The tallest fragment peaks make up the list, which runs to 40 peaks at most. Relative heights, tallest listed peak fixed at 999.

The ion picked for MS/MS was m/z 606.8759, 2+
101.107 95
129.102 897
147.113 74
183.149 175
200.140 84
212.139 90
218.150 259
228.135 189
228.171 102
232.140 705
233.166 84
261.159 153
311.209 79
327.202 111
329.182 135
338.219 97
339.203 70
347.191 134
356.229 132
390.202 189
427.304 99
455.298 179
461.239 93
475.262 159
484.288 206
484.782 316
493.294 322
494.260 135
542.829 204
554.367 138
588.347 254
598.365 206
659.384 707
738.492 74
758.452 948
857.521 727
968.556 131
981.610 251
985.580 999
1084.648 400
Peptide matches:
1) KVQVVALKDGR	99%
Chemical formula: C53H97N17O15; Calculated monoisotopic mass: 1211.7350 Da; Precursor error: +1.8 ppm; Explained intensity: 76%; Bond coverage: 8 of 10; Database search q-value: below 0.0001; Source protein: Efflux transporter, RND family, MFP subunit (Amuc_1939, B2UNN6); Protein positions: 344-354; Order not fixed by the main ion series: K8-D9, G10-R11
Assignments: 101.107: a(1); 200.140: int. VQ-28; 228.135: int. VQ; 228.171: b(2); 232.140: y(2); 327.202: int. VQV; 338.219: b(3)-18; 339.203: b(3)-17; 356.229: b(3); 427.304: a(4); 455.298: b(4); 475.262: y(4); 484.288: y(9)-18^2; 484.782: y(9)-17^2; 493.294: y(9)^2; 542.829: y(10)^2; 554.367: b(5); 588.347: y(5); 598.365: precursor-17^2; 659.384: y(6); 738.492: b(7); 758.452: y(7); 857.521: y(8); 968.556: y(9)-17; 981.610: b(9); 985.580: y(9); 1084.648: y(10)

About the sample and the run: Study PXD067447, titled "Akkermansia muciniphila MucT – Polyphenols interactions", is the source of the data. The sample derives from Akkermansia muciniphila ATCC BAA-835. Sample details: strain: MucT (ATCC BAA-835); material: cells; medium: basal medium; treatment: vehicle control; time: 12 h. The peptides result from digestion with trypsin. The instrument was Orbitrap Exploris 480, and the fragmentation method was HCD.